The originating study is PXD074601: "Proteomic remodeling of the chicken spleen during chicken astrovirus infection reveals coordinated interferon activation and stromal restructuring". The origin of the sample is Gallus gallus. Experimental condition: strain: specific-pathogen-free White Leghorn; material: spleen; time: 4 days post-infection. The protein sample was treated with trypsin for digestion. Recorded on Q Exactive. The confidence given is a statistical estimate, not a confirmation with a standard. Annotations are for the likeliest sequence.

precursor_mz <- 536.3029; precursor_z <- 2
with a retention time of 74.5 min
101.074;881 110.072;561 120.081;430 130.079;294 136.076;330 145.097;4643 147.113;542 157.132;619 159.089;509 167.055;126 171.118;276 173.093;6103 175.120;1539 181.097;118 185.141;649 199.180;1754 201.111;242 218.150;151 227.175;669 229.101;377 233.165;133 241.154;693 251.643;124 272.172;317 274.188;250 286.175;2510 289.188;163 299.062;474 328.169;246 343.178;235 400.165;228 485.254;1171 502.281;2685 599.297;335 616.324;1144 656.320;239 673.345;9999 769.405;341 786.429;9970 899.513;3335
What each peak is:
| m/z | ion |
|---|---|
| 175.120 | y1 +R |
| 274.188 | y2 +V |
| 502.281 | y4 +PM |
| 616.324 | y5 +N |
| 673.345 | y6 +G |
| 786.429 | y7 +I |
| 899.513 | y8 +I |
| 173.093 | b2 +TA |
| 286.175 | b3 +I |
| 485.254 | y4-NH3 |
| 599.297 | y5-NH3 |
| 656.320 | y6-NH3 |
| 769.405 | y7-NH3 |
| 145.097 | a2 |
| 199.180 | internal-II-CO |
| 227.175 | internal-II |
| 229.101 | internal-PM |
| 328.169 | internal-PMV |
| 400.165 | internal-GNPM |
Best hit: TAIIGNPMVR
How sure: 0.50
Also possible: TAILGNPMVR (prob. 0.50)
Measured neutral mass: 1070.591 Da